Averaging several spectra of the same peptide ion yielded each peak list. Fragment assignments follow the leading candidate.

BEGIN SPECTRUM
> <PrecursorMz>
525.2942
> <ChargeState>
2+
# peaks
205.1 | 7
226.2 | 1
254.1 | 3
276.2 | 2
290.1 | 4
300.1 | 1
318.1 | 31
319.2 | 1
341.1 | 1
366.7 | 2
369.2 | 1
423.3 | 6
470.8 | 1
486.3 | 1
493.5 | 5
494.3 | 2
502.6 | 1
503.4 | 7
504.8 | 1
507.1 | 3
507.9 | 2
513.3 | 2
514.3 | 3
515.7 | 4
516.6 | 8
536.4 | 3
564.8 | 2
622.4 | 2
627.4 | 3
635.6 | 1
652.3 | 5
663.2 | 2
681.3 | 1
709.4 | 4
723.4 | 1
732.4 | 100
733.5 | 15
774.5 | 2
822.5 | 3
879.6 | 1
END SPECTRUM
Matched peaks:
- 732.4: y6
- 318.1: b3
- 733.5: y6+i
- 516.6: p-18^2
- 205.1: b2
- 423.3: y3
- 290.1: a3
- 514.3: b5
- 627.4: b6
- 536.4: y4
- 774.5: b7
- 276.2: y2
Top hit: M(ox)GLPVIFTR
P(correct): 0.99
Molecular formula: C48H80N12O12S
Monoisotopic mass: 1048.5739 Da
Matched intensity: 74%
Bonds covered: 5 of 8
Organism: Schizosaccharomyces pombe

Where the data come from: Source organism: Schizosaccharomyces pombe. The experiment used CID for fragmentation. Fragment tolerance: 0.5 m/z.